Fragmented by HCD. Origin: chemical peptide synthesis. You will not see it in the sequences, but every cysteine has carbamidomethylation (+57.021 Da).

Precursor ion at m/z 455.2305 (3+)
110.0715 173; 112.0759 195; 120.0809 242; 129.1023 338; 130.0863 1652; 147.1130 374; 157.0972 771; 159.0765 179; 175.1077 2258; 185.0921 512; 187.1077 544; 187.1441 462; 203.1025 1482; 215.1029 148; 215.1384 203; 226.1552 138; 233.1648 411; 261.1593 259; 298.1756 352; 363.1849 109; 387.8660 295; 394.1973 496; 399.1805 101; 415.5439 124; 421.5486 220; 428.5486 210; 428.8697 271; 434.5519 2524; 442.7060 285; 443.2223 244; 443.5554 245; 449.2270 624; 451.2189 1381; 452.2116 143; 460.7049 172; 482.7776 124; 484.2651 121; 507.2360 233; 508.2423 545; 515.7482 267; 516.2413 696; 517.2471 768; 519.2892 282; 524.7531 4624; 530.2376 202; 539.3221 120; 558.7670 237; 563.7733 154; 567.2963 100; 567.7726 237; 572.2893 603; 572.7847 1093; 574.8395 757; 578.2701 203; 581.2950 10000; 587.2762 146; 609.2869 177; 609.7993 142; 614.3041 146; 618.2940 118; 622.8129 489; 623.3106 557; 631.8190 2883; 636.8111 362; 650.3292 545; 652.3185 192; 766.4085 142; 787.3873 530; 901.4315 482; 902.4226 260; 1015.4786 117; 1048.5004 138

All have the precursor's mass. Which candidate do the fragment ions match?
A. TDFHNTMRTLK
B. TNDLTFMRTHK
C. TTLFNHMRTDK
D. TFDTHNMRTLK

C - TTLFNHMRTDK.

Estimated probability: 99%
Marked peaks: 110.0715 Imm-H | 120.0809 Imm-F | 129.1023 y1-H2O+ | 130.0863 y1-NH3+ | 147.1130 y1+ | 175.1077 a2+ | 185.0921 b2-H2O+ | 187.1441 internal TL-CO | 203.1025 b2+ | 215.1384 internal TL | 233.1648 internal LF-CO | 261.1593 internal LF | 298.1756 b3-H2O+ | 363.1849 y3+ | 387.8660 y9+++ | 394.1973 y6++ | 399.1805 internal FNH | 421.5486 y10+++ | 442.7060 y7-NH3++ | 449.2270 precursor-H2O+++ | 451.2189 y7++ | 515.7482 y8-H2O++ | 516.2413 y8-NH3++ | 519.2892 y4+ | 524.7531 y8++ | 572.2893 y9-H2O++ | 572.7847 y9-NH3++ | 581.2950 y9++ | 609.2869 b10++ | 622.8129 y10-H2O++ | 623.3106 y10-NH3++ | 631.8190 y10++ | 650.3292 y5+ | 787.3873 y6+ | 901.4315 y7+ | 1048.5004 y8+